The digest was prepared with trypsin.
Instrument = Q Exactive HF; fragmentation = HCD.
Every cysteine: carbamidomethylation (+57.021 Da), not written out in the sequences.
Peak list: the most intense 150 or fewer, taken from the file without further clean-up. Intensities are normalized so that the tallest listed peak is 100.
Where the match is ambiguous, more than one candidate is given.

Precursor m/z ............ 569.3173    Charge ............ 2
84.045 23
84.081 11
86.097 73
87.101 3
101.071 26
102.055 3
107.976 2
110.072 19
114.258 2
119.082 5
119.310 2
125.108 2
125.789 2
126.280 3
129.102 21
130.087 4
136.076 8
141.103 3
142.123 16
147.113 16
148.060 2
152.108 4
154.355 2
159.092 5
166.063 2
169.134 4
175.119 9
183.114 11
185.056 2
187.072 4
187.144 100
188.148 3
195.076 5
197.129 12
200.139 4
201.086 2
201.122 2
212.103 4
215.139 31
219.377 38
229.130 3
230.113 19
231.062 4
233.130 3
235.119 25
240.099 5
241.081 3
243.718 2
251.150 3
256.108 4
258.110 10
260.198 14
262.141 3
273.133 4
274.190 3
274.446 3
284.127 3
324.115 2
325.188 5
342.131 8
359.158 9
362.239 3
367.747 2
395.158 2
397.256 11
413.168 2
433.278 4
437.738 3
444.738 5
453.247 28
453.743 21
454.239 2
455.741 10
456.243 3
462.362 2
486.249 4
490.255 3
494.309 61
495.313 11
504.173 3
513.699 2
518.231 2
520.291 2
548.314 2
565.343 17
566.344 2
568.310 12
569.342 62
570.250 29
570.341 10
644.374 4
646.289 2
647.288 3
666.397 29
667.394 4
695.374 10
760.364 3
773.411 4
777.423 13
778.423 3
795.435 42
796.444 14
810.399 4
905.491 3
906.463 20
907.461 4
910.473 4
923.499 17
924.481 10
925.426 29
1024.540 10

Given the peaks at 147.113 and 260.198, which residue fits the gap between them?
A gap of 113.085 fits leucine or isoleucine (L/I), residue mass 113.084.

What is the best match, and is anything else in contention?
LTQETAPHLK
How sure: 0.99
Other possibilities: none

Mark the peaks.
y(1) (147.11), y(2) (260.20), y(3) (397.26), y(4) (494.31), y(5) (565.34), y(6) (666.40), y(7) (795.44), y(8) (923.50), y(9) (1024.54), b(2) (215.14), y(1)-H2O (129.10), y(1)-NH3 (130.09), y(5)-NH3 (548.31), y(7)-H2O (777.42), y(8)-H2O (905.49), y(8)-NH3 (906.46), y(8)-H2O^2 (453.25), b(2)-H2O (197.13), b(3)-H2O (325.19), a(2) (187.14), int. TQ-H2O (212.10), int. TQ (230.11), int. PH (235.12), int. QE-H2O (240.10), int. HL (251.15), int. QE (258.11), int. TQE (359.16), immonium E-H2O (84.05), immonium K-NH3 (84.08), immonium L/I (86.10), immonium Q (101.07), immonium E (102.06), immonium H (110.07), immonium L/I M+1 (87.10), a(2) M+1 (188.15), y(4) M+1 (495.31), y(5) M+1 (566.34), y(6) M+1 (667.39), y(7)-H2O M+1 (778.42), y(7) M+1 (796.44), y(8)-NH3 M+1 (907.46)

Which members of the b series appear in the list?
b2.

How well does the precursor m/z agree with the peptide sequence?
Calculated m/z: 569.3168; error: +0.9 ppm.

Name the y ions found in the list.
y1, y2, y3, y4, y5, y6, y7, y8 and y9.